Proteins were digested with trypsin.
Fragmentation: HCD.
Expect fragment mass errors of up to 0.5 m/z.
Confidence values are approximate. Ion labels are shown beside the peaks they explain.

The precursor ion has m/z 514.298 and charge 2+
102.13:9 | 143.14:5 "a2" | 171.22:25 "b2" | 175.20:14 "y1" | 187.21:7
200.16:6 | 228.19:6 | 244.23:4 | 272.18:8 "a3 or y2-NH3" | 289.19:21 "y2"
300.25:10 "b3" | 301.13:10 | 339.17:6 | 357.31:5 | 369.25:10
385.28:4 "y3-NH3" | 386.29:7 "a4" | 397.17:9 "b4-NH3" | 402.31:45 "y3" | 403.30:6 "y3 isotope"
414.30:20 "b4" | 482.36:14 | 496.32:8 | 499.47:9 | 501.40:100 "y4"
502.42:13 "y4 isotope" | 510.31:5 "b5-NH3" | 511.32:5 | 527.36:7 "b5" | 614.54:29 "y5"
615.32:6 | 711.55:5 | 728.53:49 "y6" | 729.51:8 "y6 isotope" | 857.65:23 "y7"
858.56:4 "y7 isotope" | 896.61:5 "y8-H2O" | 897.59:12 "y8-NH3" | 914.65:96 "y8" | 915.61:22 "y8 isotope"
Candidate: IGENIVLNR
Confidence: near certain, 99%
Mods: none; Calculated monoisotopic mass: 1026.5822 Da; Bond coverage: 8 of 8; Protein's organism: Deinococcus radiodurans; Order not shown by the fragments: none